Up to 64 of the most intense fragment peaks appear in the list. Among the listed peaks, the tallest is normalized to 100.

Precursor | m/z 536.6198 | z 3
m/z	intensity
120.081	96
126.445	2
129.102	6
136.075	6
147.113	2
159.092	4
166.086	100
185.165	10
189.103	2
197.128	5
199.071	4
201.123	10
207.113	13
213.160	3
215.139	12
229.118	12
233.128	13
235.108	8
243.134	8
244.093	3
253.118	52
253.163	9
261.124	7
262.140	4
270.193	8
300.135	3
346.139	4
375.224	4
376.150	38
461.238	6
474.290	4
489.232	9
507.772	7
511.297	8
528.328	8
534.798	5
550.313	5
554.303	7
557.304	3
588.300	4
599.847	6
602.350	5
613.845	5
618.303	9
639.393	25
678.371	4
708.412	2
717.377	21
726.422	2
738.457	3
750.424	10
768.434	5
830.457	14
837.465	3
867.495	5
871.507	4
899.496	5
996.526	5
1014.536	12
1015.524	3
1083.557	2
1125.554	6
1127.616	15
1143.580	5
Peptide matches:
* LRGPSKPYDLVESF (confident)
Chemical formula: C74H114N18O22
Monoisotopic mass: 1606.8355 Da
Precursor mass error: +1.3 ppm
Share of listed intensity explained: 67%
Taxon: Sordaria macrospora
Observed mass: 1606.838 Da
Peptide ends: one end was not made by the enzyme
Order not fixed by the main ion series: L1-R2, G3-S5, P7-D9
Peak assignments:
- y(1), 166.086
- y(2), 253.118
- b(2), 270.193
- b(5), 511.297
- b(6), 639.393
- b(9), 1014.536
- b(9)^2, 507.772
- b(10), 1127.616
- b(11)^2, 613.845
- b(12)^2, 678.371
- y(2)-18, 235.108
- b(2)-17, 253.163
- b(9)-18, 996.526
- internal LV-28, 185.165
- internal DL-28, 201.123
- internal LV, 213.160
- internal DL, 229.118
- internal PY-28, 233.128
- internal PY, 261.124
- internal PYD, 376.150
- internal PYDL, 489.232
- internal PYDLV, 588.300
- immonium F, 120.081
- immonium Y, 136.075

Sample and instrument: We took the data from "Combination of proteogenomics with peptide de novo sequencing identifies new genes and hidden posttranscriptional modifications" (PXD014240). The material is from Sordaria macrospora. The sample: strain: R19027 (wild type); genotype: wild type; genome: PRJNA391581; material: mycelium; time: 7 days; medium: BMM liquid medium; method: trypsin digestion, pH 8. Digestion was done with trypsin.